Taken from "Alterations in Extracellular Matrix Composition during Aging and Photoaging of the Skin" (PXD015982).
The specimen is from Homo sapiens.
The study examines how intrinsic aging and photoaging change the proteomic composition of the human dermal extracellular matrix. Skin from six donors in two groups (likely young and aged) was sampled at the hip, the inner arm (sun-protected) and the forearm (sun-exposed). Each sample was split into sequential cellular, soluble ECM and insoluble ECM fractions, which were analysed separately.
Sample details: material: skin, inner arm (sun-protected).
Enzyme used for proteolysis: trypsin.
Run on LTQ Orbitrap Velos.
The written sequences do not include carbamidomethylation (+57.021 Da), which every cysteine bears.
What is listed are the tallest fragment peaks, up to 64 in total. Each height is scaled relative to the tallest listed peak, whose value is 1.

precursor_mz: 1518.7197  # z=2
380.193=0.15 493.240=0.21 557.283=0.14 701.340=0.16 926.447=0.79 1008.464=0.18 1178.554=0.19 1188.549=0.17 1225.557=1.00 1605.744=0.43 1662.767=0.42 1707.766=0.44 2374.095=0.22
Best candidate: GLP[Oxidation]GPPGAPGPQGFQGPPGEP[Oxidation]GEPGASGPMGPR
Conf.: 15%
Could also be: GLPGPP[Oxidation]GAPGPQGFQGPPGEP[Oxidation]GEPGASGPMGPR (15%); other (70%)
The peaks do not settle the modification site.
Peaks accounted for, assuming the first:
ion	m/z
y5	557.283
y7	701.340
y10	926.447
y13	1225.557
y17	1605.744
y18	1662.767
y25	2374.095
y25-H2O++	1178.554
internal PGPQ	380.193
internal P[Oxidation]GPPGA	493.240